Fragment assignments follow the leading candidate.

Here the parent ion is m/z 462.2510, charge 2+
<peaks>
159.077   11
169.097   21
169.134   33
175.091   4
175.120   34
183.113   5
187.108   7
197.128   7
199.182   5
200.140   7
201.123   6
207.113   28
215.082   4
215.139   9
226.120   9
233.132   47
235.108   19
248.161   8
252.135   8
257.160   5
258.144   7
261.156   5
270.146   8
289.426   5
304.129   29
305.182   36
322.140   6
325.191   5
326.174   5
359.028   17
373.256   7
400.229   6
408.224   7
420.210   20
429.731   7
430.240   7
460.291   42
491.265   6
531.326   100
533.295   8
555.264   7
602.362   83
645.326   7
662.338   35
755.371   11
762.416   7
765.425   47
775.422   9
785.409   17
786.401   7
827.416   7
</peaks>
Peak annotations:
175.120 → y1 +R
373.256 → y3 +VV
460.291 → y4 +S
531.326 → y5 +A
602.362 → y6 +A
765.425 → y7 +Y
159.077 → b2 +GT
322.140 → b3 +Y
257.160 → y2-NH3
304.129 → b3-H2O
169.097 → internal-SV-H2O
187.108 → internal-SV
207.113 → internal-YA-CO
235.108 → internal-YA
258.144 → internal-ASV
Hits:
1) GTYAASVVR [very high]
Modifications: none; Chemical formula: C40H66N12O13; Calculated mass: 922.4872 Da; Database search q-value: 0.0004; Neutral mass: 922.487 Da

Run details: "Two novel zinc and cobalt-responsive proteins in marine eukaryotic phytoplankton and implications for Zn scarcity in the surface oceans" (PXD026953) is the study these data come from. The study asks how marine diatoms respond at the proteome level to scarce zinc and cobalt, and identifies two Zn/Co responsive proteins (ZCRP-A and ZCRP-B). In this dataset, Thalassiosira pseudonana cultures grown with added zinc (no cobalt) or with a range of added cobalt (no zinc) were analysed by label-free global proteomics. Experimental condition: organism: Thalassiosira pseudonana; strain: CCMP1335; material: whole cells; treatment: cobalt added (no zinc); time: log phase; medium: EDTA-buffered trace metal seawater medium. Peptides were produced with trypsin as the protease. Spectra were acquired on Q Exactive.